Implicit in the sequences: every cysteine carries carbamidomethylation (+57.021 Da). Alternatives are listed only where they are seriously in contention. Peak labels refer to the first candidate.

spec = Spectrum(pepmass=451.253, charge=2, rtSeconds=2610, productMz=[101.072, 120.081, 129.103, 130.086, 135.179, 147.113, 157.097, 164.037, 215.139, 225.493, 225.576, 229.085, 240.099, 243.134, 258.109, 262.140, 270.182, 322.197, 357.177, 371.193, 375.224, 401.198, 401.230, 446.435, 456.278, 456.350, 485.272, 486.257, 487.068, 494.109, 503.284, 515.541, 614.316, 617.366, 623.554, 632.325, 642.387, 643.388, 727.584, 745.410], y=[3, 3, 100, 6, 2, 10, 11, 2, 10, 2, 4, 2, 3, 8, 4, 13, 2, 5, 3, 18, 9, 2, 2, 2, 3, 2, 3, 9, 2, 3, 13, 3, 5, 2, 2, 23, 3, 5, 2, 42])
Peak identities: 147.113 y(1) +K | 262.140 y(2) +D | 375.224 y(3) +I | 503.284 y(4) +Q | 632.325 y(5) +E | 745.410 y(6) +L | 157.097 b(2) +GV | 270.182 b(3) +L | 130.086 y(1)-NH3 | 485.272 y(4)-H2O | 486.257 y(4)-NH3 | 614.316 y(5)-H2O | 129.103 a(2) | 215.139 int(LE-CO) | 240.099 int(EQ-H2O) | 243.134 int(LE) | 258.109 int(EQ) | 357.177 int(QID) | 371.193 int(LEQ) | 101.072 imm(Q)
Ranked matches:
1. GVLEQIDK | high, 99%
Calculated mass: 900.4916 Da
Precursor neutral mass: 900.491 Da

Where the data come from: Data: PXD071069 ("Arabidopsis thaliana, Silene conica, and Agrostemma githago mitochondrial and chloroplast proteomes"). Sample details: organism: Arabidopsis thaliana; strain: Col-0; material: purified chloroplasts from rosette leaves; time: about 9 weeks after sowing; medium: potting mix, short day (10 h light); extract: PreOmics iST lysis, S-trap tryptic digest. Protein cleavage by trypsin. The instrument was Q Exactive HF, and the fragmentation method was HCD.